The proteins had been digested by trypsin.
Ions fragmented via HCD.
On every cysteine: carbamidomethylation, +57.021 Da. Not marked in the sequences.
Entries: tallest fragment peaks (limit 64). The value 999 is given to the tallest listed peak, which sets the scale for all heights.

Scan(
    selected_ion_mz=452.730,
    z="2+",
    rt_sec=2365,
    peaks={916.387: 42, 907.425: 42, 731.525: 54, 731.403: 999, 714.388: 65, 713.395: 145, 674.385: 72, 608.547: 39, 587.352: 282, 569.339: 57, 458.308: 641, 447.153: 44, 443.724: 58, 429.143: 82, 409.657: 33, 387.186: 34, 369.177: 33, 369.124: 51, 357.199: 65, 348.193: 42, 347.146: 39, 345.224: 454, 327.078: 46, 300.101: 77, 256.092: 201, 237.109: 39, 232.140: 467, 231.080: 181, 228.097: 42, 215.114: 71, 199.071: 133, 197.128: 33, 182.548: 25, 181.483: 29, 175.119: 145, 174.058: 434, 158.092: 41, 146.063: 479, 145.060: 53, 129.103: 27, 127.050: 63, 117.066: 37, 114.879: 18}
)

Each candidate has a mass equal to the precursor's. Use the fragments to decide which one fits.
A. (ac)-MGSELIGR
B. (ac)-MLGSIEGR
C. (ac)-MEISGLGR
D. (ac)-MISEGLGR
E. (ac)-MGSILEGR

Option: A; peptide: (ac)-MGSELIGR. Matches among the b and y ions: 10 for A, 4 for B, 5 for C, 5 for D and 7 for E.

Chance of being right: 99%
Fragment ions:
| m/z | ion |
|---|---|
| 175.119 | y1+ |
| 232.140 | y2+ |
| 345.224 | y3+ |
| 458.308 | y4+ |
| 587.352 | y5+ |
| 674.385 | y6+ |
| 731.403 | y7+ |
| 174.058 | b1+ |
| 231.080 | b2+ |
| 447.153 | b4+ |
| 158.092 | y1-NH3+ |
| 215.114 | y2-NH3+ |
| 569.339 | y5-H2O+ |
| 713.395 | y7-H2O+ |
| 357.199 | y7-H2O++ |
| 300.101 | b3-H2O+ |
| 429.143 | b4-H2O+ |
| 146.063 | a1+ |
| 443.724 | precursor-H2O++ |
| 117.066 | internal GS-CO |
| 127.050 | internal GS-H2O |
| 145.060 | internal GS |
| 387.186 | internal GSEL |